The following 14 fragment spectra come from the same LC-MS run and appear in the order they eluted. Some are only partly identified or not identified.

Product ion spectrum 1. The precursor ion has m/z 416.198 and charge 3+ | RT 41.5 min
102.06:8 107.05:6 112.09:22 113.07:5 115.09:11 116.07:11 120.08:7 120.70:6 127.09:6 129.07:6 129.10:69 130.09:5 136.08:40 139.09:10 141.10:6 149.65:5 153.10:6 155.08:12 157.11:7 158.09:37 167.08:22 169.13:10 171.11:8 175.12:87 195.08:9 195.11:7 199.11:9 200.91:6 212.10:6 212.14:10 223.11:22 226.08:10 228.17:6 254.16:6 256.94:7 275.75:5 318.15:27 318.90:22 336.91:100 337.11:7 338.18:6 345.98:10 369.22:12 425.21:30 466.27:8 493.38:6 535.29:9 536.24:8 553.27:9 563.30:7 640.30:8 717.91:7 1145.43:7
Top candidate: VKT(+79.97)PTSQSYR
Reliability: 80%
Other candidates: VKTPT(+79.97)SQSYR (15%)
These differ only in where the modification sits.
Identified fragments under the best match: y1 = 175.12, imm. Y = 136.08, y1-NH3 = 158.09, y3 = 425.21, imm. R-NH3 = 112.09, y4 = 553.27, y5 = 640.30, y4-NH3 = 536.24, y1-H2O = 157.11, y2 = 338.18, b2 = 228.17

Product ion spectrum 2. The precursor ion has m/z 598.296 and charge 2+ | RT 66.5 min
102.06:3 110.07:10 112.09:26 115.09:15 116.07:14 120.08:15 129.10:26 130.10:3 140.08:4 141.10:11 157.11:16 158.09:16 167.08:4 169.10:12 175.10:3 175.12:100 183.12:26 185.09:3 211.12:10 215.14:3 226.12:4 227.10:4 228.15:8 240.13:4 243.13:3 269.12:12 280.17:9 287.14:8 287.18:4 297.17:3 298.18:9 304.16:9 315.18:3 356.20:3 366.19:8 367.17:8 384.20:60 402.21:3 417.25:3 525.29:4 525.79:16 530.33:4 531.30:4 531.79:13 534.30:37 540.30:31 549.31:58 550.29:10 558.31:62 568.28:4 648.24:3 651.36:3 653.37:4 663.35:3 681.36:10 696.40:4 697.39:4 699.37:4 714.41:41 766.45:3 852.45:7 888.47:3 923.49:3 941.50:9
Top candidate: RASS(+79.97)PSLIER
Reliability: 90%
Other candidates: RAS(+79.97)SPSLIER (10%)
These differ only in where the modification sits.
Calculated mass: 1194.5758 Da
Identified fragments under the best match: y1 = 175.12, b4-H3PO4 = 384.20, parent-H3PO4^2+ = 549.31, y6 = 714.41, PSLIE internal = 540.30, imm. R-NH3 = 112.09, y1-H2O = 157.11, y1-NH3 = 158.09, b7-H3PO4 = 681.36, b2-NH3 = 211.12, PSL internal = 298.18, y9-H3PO4 = 941.50, y2 = 304.16, PSL-H2O internal = 280.17, y2-NH3 = 287.14, b2 = 228.15, y4 = 530.33, y6-NH3 = 697.39, y6-H2O = 696.40, b6-H3PO4 = 568.28, a3 = 287.18, PS-H2O internal = 167.08, imm. E = 102.06, IE-CO internal = 215.14, b3 = 315.18, y3 = 417.25, b9-H3PO4 = 923.49, b3-H2O = 297.17, IE internal = 243.13, PS internal = 185.09

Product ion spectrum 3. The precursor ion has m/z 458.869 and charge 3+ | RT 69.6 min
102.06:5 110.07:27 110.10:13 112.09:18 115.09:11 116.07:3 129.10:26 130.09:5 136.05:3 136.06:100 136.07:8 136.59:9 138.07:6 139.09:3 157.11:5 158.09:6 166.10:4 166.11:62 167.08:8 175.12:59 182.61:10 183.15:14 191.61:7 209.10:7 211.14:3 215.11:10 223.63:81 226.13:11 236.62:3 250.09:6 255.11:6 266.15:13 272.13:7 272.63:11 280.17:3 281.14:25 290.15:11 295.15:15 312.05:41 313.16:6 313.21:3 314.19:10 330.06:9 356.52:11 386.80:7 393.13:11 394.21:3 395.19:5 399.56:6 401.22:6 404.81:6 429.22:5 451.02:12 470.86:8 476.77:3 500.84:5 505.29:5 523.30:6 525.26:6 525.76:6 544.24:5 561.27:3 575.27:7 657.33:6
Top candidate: (+42.01)-FS(+79.97)WLGTDDRR
Reliability: 60%
Other candidates: (+42.01)-FSWLGT(+79.97)DDRR (10%)
These differ only in where the modification sits.
Identified fragments under the best match: y3^2+ = 223.63, y2^2+ = 166.11, y1 = 175.12, y4^2+ = 281.14, imm. R-NH3 = 112.09, y4-NH3^2+ = 272.63, y3-NH3^2+ = 215.11, y2-NH3 = 314.19, y4-H2O^2+ = 272.13, y1-NH3 = 158.09, y4-NH3 = 544.24, y3-NH3 = 429.22, y1-H2O = 157.11, y2-H2O = 313.21, y4 = 561.27

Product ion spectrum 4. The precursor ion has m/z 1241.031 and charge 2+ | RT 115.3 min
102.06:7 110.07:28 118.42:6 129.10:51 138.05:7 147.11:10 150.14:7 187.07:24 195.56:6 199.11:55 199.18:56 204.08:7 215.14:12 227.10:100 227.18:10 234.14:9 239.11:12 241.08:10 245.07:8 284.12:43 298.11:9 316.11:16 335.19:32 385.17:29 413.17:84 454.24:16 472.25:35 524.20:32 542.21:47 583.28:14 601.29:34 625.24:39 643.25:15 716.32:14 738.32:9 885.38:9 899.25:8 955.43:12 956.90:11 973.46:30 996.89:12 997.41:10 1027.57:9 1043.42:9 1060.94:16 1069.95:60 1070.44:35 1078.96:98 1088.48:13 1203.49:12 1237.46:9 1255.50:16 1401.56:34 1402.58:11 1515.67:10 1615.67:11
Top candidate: LLPEGEETLES(+79.97)DDEKDEHTSK
Reliability: 90%
Other candidates: LLPEGEET(+79.97)LESDDEKDEHTSK (10%)
These differ only in where the modification sits.
Calculated mass: 2480.0480 Da
Identified fragments under the best match: y19-H3PO4^2+ = 1078.96, PEGE internal = 413.17, a2 = 199.18, y1-H2O = 129.10, PEGEE internal = 542.21, PEG internal = 284.12, y4 = 472.25, y5 = 601.29, y3 = 335.19, y8 = 973.46, imm. H = 110.07, EGE internal = 316.11, y4-H2O = 454.24, PEGEET internal = 643.25, y6 = 716.32, y5-H2O = 583.28, y9 = 1088.48, b17-NH3^2+ = 996.89, b2 = 227.18, y1 = 147.11, EGE-H2O internal = 298.11, y2 = 234.14, imm. E = 102.06

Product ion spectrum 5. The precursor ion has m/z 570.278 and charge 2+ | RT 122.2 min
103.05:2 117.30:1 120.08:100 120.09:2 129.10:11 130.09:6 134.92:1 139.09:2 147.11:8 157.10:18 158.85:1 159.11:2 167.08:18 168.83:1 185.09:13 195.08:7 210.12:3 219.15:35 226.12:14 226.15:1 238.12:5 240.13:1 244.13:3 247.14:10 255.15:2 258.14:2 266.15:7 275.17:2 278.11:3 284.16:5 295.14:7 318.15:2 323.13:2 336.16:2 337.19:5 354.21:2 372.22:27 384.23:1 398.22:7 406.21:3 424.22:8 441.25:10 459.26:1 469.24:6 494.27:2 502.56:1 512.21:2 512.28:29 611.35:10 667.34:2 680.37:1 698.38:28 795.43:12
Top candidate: VFPSVAS(+79.97)PQK
Reliability: 98%
Calculated mass: 1138.5424 Da
Identified fragments: imm. F = 120.08, a2 = 219.15, b5-H2O = 512.28, y7-H3PO4 = 698.38, y3 = 372.22, PS-H2O internal = 167.08, PS-CO internal = 157.10, PQ internal = 226.12, PS internal = 185.09, y8-H3PO4 = 795.43, y1-H2O = 129.10, b2 = 247.14, y6-H3PO4 = 611.35, y4-H3PO4 = 441.25, y1 = 147.11, PSV-H2O internal = 266.15, y8-H3PO4^2+ = 398.22, y1-NH3 = 130.09, PSV internal = 284.16, y3-H2O = 354.21, y2-NH3 = 258.14, y2 = 275.17

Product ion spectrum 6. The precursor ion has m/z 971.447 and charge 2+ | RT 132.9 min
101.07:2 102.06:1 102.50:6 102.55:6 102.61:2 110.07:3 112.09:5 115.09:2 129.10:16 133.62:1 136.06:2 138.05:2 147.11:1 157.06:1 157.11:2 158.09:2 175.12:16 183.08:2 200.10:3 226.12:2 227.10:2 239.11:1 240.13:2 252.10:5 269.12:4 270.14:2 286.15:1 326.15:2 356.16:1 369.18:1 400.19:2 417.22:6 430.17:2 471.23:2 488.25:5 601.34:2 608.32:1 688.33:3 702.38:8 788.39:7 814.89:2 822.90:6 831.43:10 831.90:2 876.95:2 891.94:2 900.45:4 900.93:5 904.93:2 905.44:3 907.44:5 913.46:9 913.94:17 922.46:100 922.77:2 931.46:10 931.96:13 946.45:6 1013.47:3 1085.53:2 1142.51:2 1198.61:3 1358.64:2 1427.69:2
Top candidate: AQS(+79.97)SLC(+57.02)LRDETLAGGQR
Reliability: 98%
Calculated mass: 1940.8775 Da
Identified fragments: parent-H3PO4^2+ = 922.46, y1 = 175.12, y8 = 831.43, y7 = 702.38, y14^2+ = 788.39, y4 = 417.22, y9 = 946.45, y15-H3PO4^2+ = 822.90, imm. R-NH3 = 112.09, y5 = 488.25, b3-H3PO4 = 269.12, b9-H3PO4 = 1013.47, y12^2+ = 688.33, b2 = 200.10, y11-NH3 = 1198.61, imm. Q = 101.07, b10-H3PO4 = 1142.51, y1-NH3 = 158.09, y4-NH3 = 400.19, b2-NH3 = 183.08, y5-NH3 = 471.23, y12-NH3 = 1358.64, y6 = 601.34, y1-H2O = 157.11, b13-H3PO4 = 1427.69, y10-NH3 = 1085.53, b4-H3PO4 = 356.16, y11^2+ = 608.32, imm. E = 102.06, y2-NH3 = 286.15

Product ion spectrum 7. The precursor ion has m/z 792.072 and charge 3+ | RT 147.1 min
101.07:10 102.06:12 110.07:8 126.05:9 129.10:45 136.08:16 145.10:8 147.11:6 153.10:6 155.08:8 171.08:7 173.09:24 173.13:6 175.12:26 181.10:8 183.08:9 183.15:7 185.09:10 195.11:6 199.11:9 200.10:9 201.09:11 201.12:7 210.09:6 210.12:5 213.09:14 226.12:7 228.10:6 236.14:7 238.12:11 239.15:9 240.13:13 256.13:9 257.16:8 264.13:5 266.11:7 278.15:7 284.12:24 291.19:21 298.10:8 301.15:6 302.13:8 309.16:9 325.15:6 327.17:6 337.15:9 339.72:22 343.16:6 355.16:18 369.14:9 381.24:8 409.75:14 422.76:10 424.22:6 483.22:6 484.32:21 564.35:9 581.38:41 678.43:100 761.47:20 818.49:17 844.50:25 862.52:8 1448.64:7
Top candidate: EATAQKPTGSVGSTVTT(+79.97)PPPLVR
Reliability: 85%
Calculated mass: 2373.1941 Da
Identified fragments: y6 = 678.43, y5 = 581.38, y1 = 175.12, b3-H2O = 284.12, a2 = 173.09, y6^2+ = 339.72, y4 = 484.32, y5^2+ = 291.19, y7-H3PO4 = 761.47, b4-H2O = 355.16, a1 = 102.06, b2 = 201.09, PTG-H2O internal = 238.12, imm. Q = 101.07, PTG internal = 256.13, b2-H2O = 183.08, AQ internal = 200.10, y5-NH3 = 564.35, PT internal = 199.11, y8-H3PO4 = 862.52, PT-H2O internal = 181.10, b3 = 302.13, y2-NH3 = 257.16, y7-H3PO4^2+ = 381.24, TV internal = 201.12, TV-CO internal = 173.13, PTGS internal = 343.16, TAQ internal = 301.15, b5-H2O = 483.22, PP internal = 195.11

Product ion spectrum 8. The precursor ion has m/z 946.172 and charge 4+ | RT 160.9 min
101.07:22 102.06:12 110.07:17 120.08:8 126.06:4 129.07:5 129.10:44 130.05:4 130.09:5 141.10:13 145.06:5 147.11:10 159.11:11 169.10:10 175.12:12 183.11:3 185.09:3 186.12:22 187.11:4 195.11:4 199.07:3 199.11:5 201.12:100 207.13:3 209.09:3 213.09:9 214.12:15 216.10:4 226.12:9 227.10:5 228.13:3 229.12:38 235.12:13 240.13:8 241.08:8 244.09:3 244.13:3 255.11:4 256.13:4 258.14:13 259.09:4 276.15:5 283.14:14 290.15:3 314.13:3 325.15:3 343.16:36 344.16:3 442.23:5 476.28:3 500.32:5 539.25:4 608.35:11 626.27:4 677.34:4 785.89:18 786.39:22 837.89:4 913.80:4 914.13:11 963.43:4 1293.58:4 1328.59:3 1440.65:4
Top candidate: DINVSVGSQQPDTKDS(+79.97)PVC(+57.02)PHFTTNGNENSSIEK
Reliability: 65%
Other candidates: DINVS(+79.97)VGSQQPDTKDSPVC(+57.02)PHFTTNGNENSSIEK (10%); DINVSVGS(+79.97)QQPDTKDSPVC(+57.02)PHFTTNGNENSSIEK (10%); DINVSVGSQQPDT(+79.97)KDSPVC(+57.02)PHFTTNGNENSSIEK (5%)
These differ only in where the modification sits.
Identified fragments under the best match: a2 = 201.12, y1-H2O = 129.10, b2 = 229.12, b3 = 343.16, imm. Q = 101.07, imm. H = 110.07, y2-H2O = 258.14, imm. E = 102.06, y1 = 147.11, SVG-H2O internal = 226.12, imm. F = 120.08, y1-NH3 = 130.09, y2 = 276.15, b4 = 442.23, y12 = 1293.58, y13 = 1440.65, y15^2+ = 837.89, y6 = 677.34, SVG internal = 244.13, y4 = 476.28, PDT internal = 314.13, b3-H2O = 325.15, y24-H3PO4^2+ = 1328.59

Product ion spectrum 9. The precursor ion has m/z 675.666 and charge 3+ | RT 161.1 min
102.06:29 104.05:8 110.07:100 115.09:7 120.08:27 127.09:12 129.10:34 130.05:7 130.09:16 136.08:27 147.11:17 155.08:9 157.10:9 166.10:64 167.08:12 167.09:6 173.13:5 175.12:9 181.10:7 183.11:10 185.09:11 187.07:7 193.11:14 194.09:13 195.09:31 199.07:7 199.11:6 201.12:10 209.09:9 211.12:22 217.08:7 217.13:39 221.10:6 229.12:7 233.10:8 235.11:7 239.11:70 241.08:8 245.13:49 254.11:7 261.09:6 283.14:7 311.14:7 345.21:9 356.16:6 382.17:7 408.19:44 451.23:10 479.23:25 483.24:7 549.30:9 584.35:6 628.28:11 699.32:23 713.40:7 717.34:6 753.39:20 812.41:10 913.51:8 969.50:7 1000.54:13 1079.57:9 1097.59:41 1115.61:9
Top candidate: HTPFYALPSSLERT(+79.97)PTK
Reliability: 90%
Calculated mass: 2023.9768 Da
Identified fragments: imm. H = 110.07, b2 = 239.11, PF internal = 245.13, PFY internal = 408.19, y10-H3PO4 = 1097.59, PF-CO internal = 217.13, y1-H2O = 129.10, imm. E = 102.06, imm. Y = 136.08, imm. F = 120.08, PFYA internal = 479.23, b6-H2O = 699.32, a2 = 211.12, y1 = 147.11, y1-NH3 = 130.09, y9-H3PO4 = 1000.54, PS-H2O internal = 167.08, PS internal = 185.09, b5-H2O = 628.28, SL-H2O internal = 183.11, SL internal = 201.12, b7-H2O = 812.41, y10-H3PO4^2+ = 549.30, PS-CO internal = 157.10, y3 = 345.21, y8-H3PO4 = 913.51, FY internal = 311.14, b4 = 483.24, TP-H2O internal = 181.10, YA internal = 235.11, y6-H3PO4 = 713.40, FYA internal = 382.17, FY-CO internal = 283.14, TP internal = 199.11, y5-H3PO4 = 584.35, b6 = 717.34, b2-H2O = 221.10, SL-CO internal = 173.13

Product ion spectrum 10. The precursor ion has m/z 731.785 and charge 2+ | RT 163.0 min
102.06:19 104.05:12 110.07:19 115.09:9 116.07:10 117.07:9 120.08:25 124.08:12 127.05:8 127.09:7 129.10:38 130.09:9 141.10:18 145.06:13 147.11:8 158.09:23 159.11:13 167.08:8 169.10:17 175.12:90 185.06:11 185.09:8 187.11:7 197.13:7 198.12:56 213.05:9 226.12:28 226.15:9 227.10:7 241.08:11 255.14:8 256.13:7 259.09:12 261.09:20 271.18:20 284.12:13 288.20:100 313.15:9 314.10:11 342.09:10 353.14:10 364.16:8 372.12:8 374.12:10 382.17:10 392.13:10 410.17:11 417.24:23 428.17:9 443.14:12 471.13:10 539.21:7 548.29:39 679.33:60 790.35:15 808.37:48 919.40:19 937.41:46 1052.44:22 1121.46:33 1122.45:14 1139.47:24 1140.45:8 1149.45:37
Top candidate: GS(+79.97)VSDEEMMELR
Reliability: 80%
Other candidates: GSVS(+79.97)DEEMMELR (20%)
These differ only in where the modification sits.
Identified fragments under the best match: y2 = 288.20, y1 = 175.12, y5 = 679.33, y6 = 808.37, y7 = 937.41, y4 = 548.29, y9-H2O = 1121.46, b3-H3PO4 = 226.12, y9 = 1139.47, y1-NH3 = 158.09, y3 = 417.24, y8 = 1052.44, EM internal = 261.09, y2-NH3 = 271.18, imm. E = 102.06, y7-H2O = 919.40, VS-H2O internal = 169.10, y6-H2O = 790.35, y9-NH3 = 1122.45, VS-CO internal = 159.11, EE internal = 259.09, imm. M = 104.05, EE-H2O internal = 241.08, DEE internal = 374.12, EMM internal = 392.13, b4-H3PO4 = 313.15, b5-H3PO4 = 428.17, b2-H3PO4 = 127.05, VS internal = 187.11

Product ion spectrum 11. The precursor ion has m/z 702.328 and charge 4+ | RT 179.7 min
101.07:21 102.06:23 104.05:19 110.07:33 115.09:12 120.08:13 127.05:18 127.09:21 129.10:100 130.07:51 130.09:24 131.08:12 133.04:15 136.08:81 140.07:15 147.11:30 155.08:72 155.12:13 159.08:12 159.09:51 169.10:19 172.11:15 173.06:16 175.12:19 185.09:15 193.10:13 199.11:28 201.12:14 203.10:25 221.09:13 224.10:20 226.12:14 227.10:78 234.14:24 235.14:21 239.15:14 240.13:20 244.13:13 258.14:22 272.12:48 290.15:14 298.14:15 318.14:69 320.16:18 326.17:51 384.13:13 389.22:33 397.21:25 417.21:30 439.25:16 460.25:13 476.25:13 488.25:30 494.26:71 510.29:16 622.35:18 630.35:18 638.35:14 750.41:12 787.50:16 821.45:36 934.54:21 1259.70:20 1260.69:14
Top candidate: GDVMSTAC(+57.02)GT(+79.97)PGYVAPEVLAQKPYSK
Reliability: 50%
Other candidates: GDVMS(+79.97)TAC(+57.02)GTPGYVAPEVLAQKPYSK (15%); GDVMST(+79.97)AC(+57.02)GTPGYVAPEVLAQKPYSK (10%); GDVMSTAC(+57.02)GTPGY(+79.97)VAPEVLAQKPYSK (10%)
These differ only in where the modification sits.
Identified fragments under the best match: y1-H2O = 129.10, imm. Y = 136.08, y4 = 494.26, PGY internal = 318.14, PEV internal = 326.17, b3 = 272.12, y7 = 821.45, KPY internal = 389.22, PGYV internal = 417.21, y1 = 147.11, PGYVA internal = 488.25, y3^2+ = 199.11, y3 = 397.21, y2 = 234.14, y1-NH3 = 130.09, imm. E = 102.06, imm. Q = 101.07, y8 = 934.54, y11 = 1259.70, imm. M = 104.05, y5 = 622.35, y11^2+ = 630.35, GYV internal = 320.16, PEVLA internal = 510.29, PEVL internal = 439.25, b2 = 173.06, imm. C(cam) = 133.04, APE internal = 298.14, PEVLAQ internal = 638.35, y4-H2O = 476.25, a3 = 244.13, y6 = 750.41

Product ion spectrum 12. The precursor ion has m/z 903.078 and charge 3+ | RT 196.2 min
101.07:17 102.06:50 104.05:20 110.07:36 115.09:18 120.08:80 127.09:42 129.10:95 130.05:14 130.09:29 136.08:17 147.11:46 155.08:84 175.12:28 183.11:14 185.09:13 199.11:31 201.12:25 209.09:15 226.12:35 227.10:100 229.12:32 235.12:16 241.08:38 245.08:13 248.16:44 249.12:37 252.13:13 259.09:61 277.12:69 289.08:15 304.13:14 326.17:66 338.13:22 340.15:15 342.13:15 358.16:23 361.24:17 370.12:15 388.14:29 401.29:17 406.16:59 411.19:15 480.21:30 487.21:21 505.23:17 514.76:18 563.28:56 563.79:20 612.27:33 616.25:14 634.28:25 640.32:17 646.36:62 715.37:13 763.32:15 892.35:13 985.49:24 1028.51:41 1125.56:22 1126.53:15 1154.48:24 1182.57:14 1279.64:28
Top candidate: FEEVEEEPEVIPGPPSES(+79.97)PGMLTK
Reliability: 95%
Calculated mass: 2706.2023 Da
Identified fragments: y1-H2O = 129.10, imm. F = 120.08, b2 = 277.12, PEV internal = 326.17, y6 = 646.36, b3 = 406.16, y11-H3PO4^2+ = 563.28, imm. E = 102.06, y1 = 147.11, y2 = 248.16, y10-H3PO4 = 1028.51, a2 = 249.12, y11^2+ = 612.27, y1-NH3 = 130.09, y13-H3PO4 = 1279.64, b5 = 634.28, EEV internal = 358.16, y11-H3PO4 = 1125.56, EEVE internal = 487.21, imm. M = 104.05, y10-H3PO4^2+ = 514.76, y13-H3PO4^2+ = 640.32, b4 = 505.23, y3 = 361.24, EEV-H2O internal = 340.15, y12-H3PO4 = 1182.57, b5-H2O = 616.25, PGP internal = 252.13, y7-H3PO4 = 715.37, b7 = 892.35

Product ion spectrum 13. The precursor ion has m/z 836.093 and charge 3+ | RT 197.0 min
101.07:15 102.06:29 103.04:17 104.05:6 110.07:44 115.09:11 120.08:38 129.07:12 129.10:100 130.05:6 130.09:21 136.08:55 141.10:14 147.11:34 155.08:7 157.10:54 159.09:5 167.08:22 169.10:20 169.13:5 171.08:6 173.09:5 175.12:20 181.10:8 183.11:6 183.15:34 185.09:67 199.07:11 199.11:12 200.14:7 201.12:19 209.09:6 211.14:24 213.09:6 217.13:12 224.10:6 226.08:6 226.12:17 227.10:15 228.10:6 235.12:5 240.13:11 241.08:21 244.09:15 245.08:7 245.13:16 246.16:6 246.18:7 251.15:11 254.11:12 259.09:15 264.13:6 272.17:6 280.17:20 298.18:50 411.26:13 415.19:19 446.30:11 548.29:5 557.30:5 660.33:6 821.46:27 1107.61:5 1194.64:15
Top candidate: SPILSS(+79.97)SASTSTLSSAKPFMSLVK
Reliability: 20%
Other candidates: SPILSSSASTS(+79.97)TLSSAKPFMSLVK (15%); SPILSSS(+79.97)ASTSTLSSAKPFMSLVK (15%); SPILSSSAS(+79.97)TSTLSSAKPFMSLVK (10%)
These differ only in where the modification sits.
Identified fragments under the best match: y1-H2O = 129.10, b2 = 185.09, a2 = 157.10, b3 = 298.18, imm. F = 120.08, y1 = 147.11, y7 = 821.46, b2-H2O = 167.08, y1-NH3 = 130.09, b3-H2O = 280.17, y11 = 1194.64, b4 = 411.26, y4 = 446.30, y2 = 246.18, imm. M = 104.05, y10 = 1107.61

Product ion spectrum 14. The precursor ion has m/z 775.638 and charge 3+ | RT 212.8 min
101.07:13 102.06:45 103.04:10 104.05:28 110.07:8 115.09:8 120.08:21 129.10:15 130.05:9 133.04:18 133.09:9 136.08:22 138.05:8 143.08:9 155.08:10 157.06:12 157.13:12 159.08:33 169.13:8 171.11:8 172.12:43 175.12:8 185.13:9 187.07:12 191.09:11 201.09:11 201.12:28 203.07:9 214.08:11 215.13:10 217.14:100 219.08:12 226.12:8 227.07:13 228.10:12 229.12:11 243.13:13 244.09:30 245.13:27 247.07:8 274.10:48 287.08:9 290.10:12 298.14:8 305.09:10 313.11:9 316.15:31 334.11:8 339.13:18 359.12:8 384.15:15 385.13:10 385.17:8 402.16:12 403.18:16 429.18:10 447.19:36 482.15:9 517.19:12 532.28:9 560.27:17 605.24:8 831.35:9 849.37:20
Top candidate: MISDISSDIEALGC(+57.02)SMDQDS(+79.97)A
Reliability: 85%
Calculated mass: 2323.8895 Da
Identified fragments: a2 = 217.14, y3-H3PO4 = 274.10, imm. E = 102.06, b4 = 447.19, y2-H3PO4 = 159.08, ISD internal = 316.15, imm. M = 104.05, b2 = 245.13, b8 = 849.37, imm. C(cam) = 133.04, b5 = 560.27, SDIS internal = 403.18, imm. Q = 101.07, y4-H3PO4 = 402.16, y5-H3PO4 = 517.19, SSD internal = 290.10, GC(+57.02)S internal = 305.09, b4-H2O = 429.18, b8-H2O = 831.35, a5 = 532.28, GC(+57.02)S-H2O internal = 287.08, SMD internal = 334.11, DQD internal = 359.12, ISD-H2O internal = 298.14

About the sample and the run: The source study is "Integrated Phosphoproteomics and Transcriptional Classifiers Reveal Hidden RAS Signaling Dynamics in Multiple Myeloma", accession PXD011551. The sample was taken from Homo sapiens. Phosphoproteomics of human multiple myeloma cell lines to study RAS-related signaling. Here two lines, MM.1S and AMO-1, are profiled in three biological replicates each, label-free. Conditions of this sample: health: multiple myeloma; strain: MM.1S; extract: phosphopeptide enrichment (Fe3+-IMAC). The peptides result from digestion with trypsin. Which instrument and fragmentation? Q Exactive Plus and HCD.